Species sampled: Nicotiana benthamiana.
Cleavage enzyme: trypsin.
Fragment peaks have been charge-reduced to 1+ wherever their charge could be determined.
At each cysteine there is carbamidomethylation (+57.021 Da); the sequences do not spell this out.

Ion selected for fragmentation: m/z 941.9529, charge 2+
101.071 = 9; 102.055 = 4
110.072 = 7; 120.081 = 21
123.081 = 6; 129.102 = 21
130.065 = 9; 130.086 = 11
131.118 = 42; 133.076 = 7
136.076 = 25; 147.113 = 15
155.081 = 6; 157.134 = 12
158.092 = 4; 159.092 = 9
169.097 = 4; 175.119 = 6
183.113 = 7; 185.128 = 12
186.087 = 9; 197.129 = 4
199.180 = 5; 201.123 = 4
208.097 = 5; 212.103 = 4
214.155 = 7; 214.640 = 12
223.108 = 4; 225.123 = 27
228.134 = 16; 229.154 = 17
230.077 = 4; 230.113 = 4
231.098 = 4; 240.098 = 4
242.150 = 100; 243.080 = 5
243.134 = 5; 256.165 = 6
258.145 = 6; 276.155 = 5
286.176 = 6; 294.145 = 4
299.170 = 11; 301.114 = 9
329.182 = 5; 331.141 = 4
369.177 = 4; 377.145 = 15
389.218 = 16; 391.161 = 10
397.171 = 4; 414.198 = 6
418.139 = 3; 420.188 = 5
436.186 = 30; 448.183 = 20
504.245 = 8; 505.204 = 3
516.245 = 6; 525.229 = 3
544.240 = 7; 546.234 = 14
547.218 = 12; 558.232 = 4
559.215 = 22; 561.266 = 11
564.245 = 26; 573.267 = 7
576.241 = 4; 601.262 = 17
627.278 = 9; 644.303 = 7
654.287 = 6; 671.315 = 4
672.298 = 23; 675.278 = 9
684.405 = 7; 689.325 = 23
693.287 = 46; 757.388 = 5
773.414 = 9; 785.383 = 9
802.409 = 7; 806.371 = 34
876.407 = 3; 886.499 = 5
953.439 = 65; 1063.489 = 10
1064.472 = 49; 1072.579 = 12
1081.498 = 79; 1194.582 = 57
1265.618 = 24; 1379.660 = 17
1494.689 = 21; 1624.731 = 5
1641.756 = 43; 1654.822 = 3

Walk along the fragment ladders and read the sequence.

Precursor at m/z 941.9529 and 2+, hence neutral mass 1881.891 Da.

y ions: C-terminus first, starting mass water plus a proton (19.018):
y1 147.113: +128.095 = K
y2 276.155: +129.042 = E
y3 436.186: +160.031 = C(+57.02)
y4 564.245: +128.059 = Q
y5 693.287: +129.042 = E
y6 806.371: +113.084 = L/I
y7 953.439: +147.068 = F
y8 1081.498: +128.059 = Q
y9 1194.582: +113.084 = L/I
y10 1265.618: +71.036 = A
y11 1379.660: +114.042 = N
y12 1494.689: +115.029 = D
y13 1641.756: +147.067 = F
Last y ion to MH+: 241.14 = a gap that fits L/I + Q (order open)

b series, N-terminal end first, starting from the mass of a proton (1.007):
b2 242.150: +241.143 = a gap that fits L/I + Q (order open)
b3 389.218: +147.068 = F
b4 504.245: +115.027 = D
b6 689.325: +185.080 = a gap that fits A + N, or G + Q (order open)
b7 802.409: +113.084 = L/I

Combined: {241.143}FDNALQFLEQCEK. These steps give only the mass of each gap. I and L are not distinguished.

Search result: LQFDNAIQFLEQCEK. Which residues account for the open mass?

LQ accounts for the 241.143 gap (calc. 241.143).
Peptide mass: 1881.893 Da (calculated).

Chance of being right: 0.99
Peak labels:
mz,ion
242.15,b2+
1081.50,y8+
953.44,y7+
1194.58,y9+
1064.47,y8-NH3+
693.29,y5+
1641.76,y13+
806.37,y6+
436.19,y3+
225.12,b2-NH3+
564.25,y4+
1265.62,y10+
689.33,b6+
672.30,b6-NH3+
1494.69,y12+
129.10,y1-H2O+
120.08,imm(F)
448.18,int(FDNA)
601.26,b5-NH3+
1379.66,y11+
389.22,b3+
377.15,int(FDN)
147.11,y1+
546.23,y4-H2O+
547.22,y4-NH3+
157.13,int(AI-CO)
185.13,int(AI)
130.09,y1-NH3+
299.17,int(NAI)
1063.49,y8-H2O+
391.16,int(QFD)
785.38,b7-NH3+
186.09,int(NA)
101.07,imm(Q)
301.11,int(DNA)
675.28,y5-H2O+
504.25,b4+
214.16,a2+
802.41,b7+
258.15,y2-H2O+
414.20,int(DNAI)
276.16,y2+
1624.73,y13-NH3+
243.13,int(LE)
671.32,b6-H2O+
230.08,int(DN)
102.06,imm(E)
158.09,int(NA-CO)
418.14,int(EQC)
505.20,int(QFDN)
876.41,y14-H2O++